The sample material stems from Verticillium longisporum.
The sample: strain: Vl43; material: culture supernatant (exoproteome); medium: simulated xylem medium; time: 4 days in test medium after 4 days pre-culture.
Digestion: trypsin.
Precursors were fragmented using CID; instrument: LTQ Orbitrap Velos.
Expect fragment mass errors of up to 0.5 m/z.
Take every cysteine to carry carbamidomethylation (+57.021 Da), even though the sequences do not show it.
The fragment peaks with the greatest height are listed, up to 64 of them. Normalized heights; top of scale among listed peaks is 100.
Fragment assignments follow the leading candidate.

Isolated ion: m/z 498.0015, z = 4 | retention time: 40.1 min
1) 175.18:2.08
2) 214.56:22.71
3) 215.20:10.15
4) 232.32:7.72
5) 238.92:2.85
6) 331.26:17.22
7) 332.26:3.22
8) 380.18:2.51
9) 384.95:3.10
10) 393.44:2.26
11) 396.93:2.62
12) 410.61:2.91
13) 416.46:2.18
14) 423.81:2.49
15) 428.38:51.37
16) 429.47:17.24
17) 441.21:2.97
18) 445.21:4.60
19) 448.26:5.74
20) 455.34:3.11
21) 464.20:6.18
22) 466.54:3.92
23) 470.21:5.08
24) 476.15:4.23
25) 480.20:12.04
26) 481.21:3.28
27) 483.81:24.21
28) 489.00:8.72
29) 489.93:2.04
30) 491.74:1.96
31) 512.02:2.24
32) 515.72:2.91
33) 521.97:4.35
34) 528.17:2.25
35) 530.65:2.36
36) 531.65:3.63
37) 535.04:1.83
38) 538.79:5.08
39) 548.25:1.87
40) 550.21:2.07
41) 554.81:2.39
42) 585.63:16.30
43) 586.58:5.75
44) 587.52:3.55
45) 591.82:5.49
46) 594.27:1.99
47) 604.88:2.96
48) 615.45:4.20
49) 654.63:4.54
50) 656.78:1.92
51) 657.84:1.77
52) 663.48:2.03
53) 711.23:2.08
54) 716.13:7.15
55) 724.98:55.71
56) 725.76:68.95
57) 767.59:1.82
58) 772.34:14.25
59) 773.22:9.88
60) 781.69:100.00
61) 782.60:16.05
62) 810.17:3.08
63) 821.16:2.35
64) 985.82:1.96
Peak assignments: 175.18 (y1 +R); 232.32 (y2 +G); 331.26 (y3 +V); 428.38 (y4 +P); 214.56 (y4(2+)); 585.63 (y11(2+)); 464.20 (b4); 724.98 (b13(2+)); 483.81 (b13(3+)); 781.69 (b14(2+) +L); 772.34 (b14-18(2+)); 429.47 (y4+i)
Possible identities:
  FSNDKDLTGHFADLPVGR	firm, 99%
Modifications: none
Calculated monoisotopic mass: 1987.9752 Da
Intensity explained: 55%
Bonds covered: 7 of 17
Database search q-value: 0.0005
Observed mass: 1987.977 Da